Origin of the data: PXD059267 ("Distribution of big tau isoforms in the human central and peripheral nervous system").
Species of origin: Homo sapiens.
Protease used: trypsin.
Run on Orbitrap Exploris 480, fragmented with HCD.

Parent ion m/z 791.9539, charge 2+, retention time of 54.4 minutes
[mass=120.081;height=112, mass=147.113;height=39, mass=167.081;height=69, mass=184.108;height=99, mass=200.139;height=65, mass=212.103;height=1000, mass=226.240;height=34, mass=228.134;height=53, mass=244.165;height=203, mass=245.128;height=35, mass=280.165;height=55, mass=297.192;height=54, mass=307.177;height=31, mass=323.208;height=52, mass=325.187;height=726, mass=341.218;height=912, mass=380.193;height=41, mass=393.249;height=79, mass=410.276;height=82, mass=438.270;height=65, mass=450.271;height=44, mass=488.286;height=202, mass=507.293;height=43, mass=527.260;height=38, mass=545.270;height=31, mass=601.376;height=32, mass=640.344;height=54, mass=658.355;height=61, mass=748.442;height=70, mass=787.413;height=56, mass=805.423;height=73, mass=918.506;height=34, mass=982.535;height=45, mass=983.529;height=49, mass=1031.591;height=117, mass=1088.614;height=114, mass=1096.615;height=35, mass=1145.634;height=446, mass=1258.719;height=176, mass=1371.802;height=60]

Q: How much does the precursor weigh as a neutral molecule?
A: 1581.893 Da, calculated as (m/z − 1.00728) × 2.

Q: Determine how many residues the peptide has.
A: 15 residues.

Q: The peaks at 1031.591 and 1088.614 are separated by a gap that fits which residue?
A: Taking the difference yields 57.023, in agreement with glycine (G), residue mass 57.021.

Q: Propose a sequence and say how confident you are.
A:
#1 PNLLGGPSVFIFPPK 0.99

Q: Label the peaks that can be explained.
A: 212.103 (b2), 341.218 (y3), 325.187 (b3), 1145.634 (y11), 244.165 (y2), 488.286 (y4), 1258.719 (y12), 1031.591 (y9), 1088.614 (y10), 120.081 (F immonium), 184.108 (a2), 410.276 (a4), 748.442 (y6), 200.139 (int. NL-CO), 438.270 (b4), 1371.802 (y13), 297.192 (a3), 228.134 (int. NL), 323.208 (y3-H2O), 982.535 (b10), 507.293 (y9-H2O++), 147.113 (y1), 245.128 (int. FP), 601.376 (y5), 307.177 (b3-H2O)

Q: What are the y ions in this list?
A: y1, y2, y3, y4, y5, y6, y9, y10, y11, y12 and y13.

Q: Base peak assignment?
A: m/z 212.103 represents b2, namely the first 2 residues (PN), charge 1+.

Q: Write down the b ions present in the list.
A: b2, b3, b4 and b10.

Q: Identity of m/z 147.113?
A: The m/z 147.113 peak is y1, meaning the last residue (K), charge 1+.